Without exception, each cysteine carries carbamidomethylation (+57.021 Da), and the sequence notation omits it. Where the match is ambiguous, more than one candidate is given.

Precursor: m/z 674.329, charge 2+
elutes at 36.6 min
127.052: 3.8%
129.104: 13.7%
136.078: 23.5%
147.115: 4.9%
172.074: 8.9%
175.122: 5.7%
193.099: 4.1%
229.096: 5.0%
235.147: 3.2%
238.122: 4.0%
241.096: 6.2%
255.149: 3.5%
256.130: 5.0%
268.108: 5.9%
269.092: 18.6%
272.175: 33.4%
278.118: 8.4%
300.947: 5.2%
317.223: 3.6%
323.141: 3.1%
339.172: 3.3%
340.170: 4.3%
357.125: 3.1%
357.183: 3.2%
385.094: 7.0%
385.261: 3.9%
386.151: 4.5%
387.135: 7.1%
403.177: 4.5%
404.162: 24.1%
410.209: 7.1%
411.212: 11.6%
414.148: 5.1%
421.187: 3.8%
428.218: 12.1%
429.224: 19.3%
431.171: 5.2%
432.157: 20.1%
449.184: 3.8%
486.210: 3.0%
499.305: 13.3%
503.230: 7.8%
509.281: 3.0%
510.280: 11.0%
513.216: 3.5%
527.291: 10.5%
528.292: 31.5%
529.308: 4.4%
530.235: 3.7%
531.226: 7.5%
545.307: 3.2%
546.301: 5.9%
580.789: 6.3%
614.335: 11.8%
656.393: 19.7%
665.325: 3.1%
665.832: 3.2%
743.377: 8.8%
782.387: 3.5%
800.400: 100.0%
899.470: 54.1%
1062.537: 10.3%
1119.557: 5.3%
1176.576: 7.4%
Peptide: GNGGYVGEDNIPR (prob. 99%)
PTMs: none
Formula: C56H86N18O21
Source protein: 1,4-dihydroxy-2-naphthoyl-CoA synthase (menB, A0AAW9K414)
Residues: 81-93
Precursor neutral mass: 1346.643 Da
Residues the ladder does not order: G1-N2
Peak assignments: 800.400 -> y7; 899.470 -> y8; 272.175 -> y2; 136.078 -> Y immonium; 432.157 -> b5-17; 269.092 -> b4-17; 499.305 -> y4; 614.335 -> y5; 1062.537 -> y9; 172.074 -> b2; 743.377 -> y6; 278.118 -> GGY internal; 531.226 -> b6-17; 1176.576 -> y11; 268.108 -> b4-18; 175.122 -> y1; 1119.557 -> y10; 431.171 -> b5-18; 229.096 -> b3; 385.261 -> y3; 421.187 -> a5; 449.184 -> b5; 255.149 -> y2-17; 782.387 -> y7-18; 665.832 -> precursor-18^2+i; 665.325 -> precursor-18^2

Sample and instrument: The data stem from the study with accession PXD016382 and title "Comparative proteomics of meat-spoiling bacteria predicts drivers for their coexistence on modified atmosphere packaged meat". Sample conditions: material: bacterial cells; medium: meat simulation medium; time: exponential growth phase. Digestion of the proteins employed trypsin. Recorded with HCD fragmentation (instrument: Q Exactive HF-X).